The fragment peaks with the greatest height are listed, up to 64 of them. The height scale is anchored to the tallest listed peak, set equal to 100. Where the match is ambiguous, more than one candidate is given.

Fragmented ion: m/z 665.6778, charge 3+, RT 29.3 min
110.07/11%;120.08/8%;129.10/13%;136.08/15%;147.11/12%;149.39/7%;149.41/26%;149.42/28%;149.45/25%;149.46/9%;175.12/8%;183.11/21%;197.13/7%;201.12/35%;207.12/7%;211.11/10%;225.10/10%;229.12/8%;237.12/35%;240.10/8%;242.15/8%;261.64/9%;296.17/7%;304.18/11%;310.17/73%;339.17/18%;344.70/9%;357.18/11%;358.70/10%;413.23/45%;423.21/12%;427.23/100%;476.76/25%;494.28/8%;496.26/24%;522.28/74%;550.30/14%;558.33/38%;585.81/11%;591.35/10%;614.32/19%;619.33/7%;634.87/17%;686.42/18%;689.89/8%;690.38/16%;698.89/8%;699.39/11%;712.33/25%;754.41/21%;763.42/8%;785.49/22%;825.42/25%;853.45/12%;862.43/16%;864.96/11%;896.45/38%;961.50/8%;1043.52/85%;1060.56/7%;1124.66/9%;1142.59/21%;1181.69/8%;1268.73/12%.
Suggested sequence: RHEVPPHVFAITDSAYR
Confidence: 99%
Elemental formula: C90H135N27O25
Calculated monoisotopic mass: 1994.0122 Da
Precursor error: -0.3 ppm
Share of listed intensity explained: 54%
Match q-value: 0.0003
Fragment matches:
427.23  b7++
1043.52  y9
522.28  b4
310.17  b5++
896.45  y8
201.12  int(EV-CO)
825.42  y7
476.76  b8++
712.33  y6
496.26  y4
1142.59  y10
136.08  immonium Y
550.30  b9++
853.45  b7
423.21  b3
585.81  b10++
110.07  immonium H
211.11  int(EV-H2O)
358.70  b6++
261.64  b4++
175.12  y1
120.08  immonium F
494.28  a4
229.12  int(EV)
197.13  int(VP)
619.33  b5

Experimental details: The sample was sourced from Drosophila melanogaster. The sample: strain: Schneider 2 (S2) cells; material: cultured cells; medium: Sf-900II serum-free medium. The sample was digested using trypsin.